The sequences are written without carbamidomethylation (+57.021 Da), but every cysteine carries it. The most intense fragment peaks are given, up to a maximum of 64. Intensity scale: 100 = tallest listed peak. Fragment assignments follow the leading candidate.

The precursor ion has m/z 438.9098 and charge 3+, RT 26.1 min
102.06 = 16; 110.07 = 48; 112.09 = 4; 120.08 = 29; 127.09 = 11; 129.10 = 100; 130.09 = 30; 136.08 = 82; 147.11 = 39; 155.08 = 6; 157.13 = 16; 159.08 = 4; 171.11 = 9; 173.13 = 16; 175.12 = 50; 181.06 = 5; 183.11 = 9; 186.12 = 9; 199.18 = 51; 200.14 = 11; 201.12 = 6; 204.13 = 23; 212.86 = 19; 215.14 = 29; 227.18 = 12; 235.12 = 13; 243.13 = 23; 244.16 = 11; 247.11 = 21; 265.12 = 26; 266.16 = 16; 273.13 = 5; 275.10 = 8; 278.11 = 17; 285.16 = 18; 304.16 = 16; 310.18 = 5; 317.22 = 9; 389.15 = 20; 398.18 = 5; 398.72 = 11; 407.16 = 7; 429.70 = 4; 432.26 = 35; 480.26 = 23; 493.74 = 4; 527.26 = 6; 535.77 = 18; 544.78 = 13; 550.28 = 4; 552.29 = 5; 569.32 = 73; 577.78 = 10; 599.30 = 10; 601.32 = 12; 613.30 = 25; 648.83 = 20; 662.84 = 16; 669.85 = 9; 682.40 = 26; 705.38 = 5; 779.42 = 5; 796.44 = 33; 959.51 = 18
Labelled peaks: 102.06 = imm E; 110.07 = imm H; 112.09 = imm R-NH3; 136.08 = imm Y; 175.12 = y1; 199.18 = a2; 215.14 = int(LE-CO); 227.18 = b2; 243.13 = int(LE); 266.16 = int(HK); 278.11 = int(YN); 285.16 = y4++; 304.16 = y2; 389.15 = int(EYN-H2O); 398.72 = y6++; 407.16 = int(EYN); 432.26 = y3; 480.26 = y7++; 535.77 = y8-H2O++; 544.78 = y8++; 552.29 = y4-NH3; 569.32 = y4; 601.32 = y9++; 682.40 = y5; 779.42 = y6-NH3; 796.44 = y6; 959.51 = y7
Ranking: {"ILEYNIHKER": "99%"}
Modified residues: none
Elemental formula: C59H95N17O17
Calculated mass: 1313.7092 Da
Mass error: -1.2 ppm
Intensity explained: 55%
Protein: DUF3456 domain-containing protein (DPMN_024501, A0A9D4RAZ4)
Measured neutral mass: 1313.708 Da

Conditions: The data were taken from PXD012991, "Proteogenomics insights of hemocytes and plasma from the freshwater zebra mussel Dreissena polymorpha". The specimen is from Dreissena polymorpha. The proteins were cleaved with trypsin. Instrument | Q Exactive.